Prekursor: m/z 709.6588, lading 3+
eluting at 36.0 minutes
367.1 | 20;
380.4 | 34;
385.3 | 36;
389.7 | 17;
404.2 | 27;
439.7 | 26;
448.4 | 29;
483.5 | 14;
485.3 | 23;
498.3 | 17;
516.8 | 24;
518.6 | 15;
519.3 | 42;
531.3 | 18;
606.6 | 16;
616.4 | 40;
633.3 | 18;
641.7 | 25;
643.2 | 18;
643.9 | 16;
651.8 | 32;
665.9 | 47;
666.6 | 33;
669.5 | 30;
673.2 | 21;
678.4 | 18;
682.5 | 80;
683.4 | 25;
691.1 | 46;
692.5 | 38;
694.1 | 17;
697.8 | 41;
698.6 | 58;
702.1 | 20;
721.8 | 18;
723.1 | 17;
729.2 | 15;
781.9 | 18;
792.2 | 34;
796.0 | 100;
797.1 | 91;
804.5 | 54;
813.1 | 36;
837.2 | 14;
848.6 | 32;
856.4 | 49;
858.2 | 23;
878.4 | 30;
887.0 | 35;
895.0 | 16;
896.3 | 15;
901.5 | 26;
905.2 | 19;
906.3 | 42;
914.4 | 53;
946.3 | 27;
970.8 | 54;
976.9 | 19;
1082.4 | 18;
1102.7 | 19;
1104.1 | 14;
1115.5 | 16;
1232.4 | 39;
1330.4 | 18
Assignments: {"404.2": "y4", "519.3": "y5", "682.5": "y6", "896.3": "y8", "498.3": "y9^2", "697.8": "y12^2", "914.4": "y16^2", "970.8": "y17^2", "616.4": "b11^2", "665.9": "b12^2", "976.9": "b18^2", "878.4": "y8-18", "683.4": "y6 iso1"}
Shortlist: {"ADIDGNFHDFVVN[+0.9840]YDGATR": "very likely", "ADIDGNFHDFVVNYDGATR with an M+1 precursor": "long shot"}
The 1 Da shift has two readings: isotope or deamidation.
PTMs: deamidation on N13
Elemental formula: C93H131N25O33
Calculated mass: 2125.9341 Da
Explained intensity: 25%
Bonds covered: 10 of 18

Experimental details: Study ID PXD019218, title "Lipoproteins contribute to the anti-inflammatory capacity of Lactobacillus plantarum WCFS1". The sample was obtained from Lactiplantibacillus plantarum WCFS1. Experimental condition: strain: WCFS1; material: culture supernatant proteins; medium: chemically defined medium; extract: TCA precipitation, SDS-PAGE gel slices; genotype: lgt deletion mutant; fraction: gel slice 2. Digestion enzyme: trypsin. The instrument in this experiment was LTQ Orbitrap; ions were fragmented by CID. Low-resolution MS/MS; allow 0.5 m/z on fragment masses.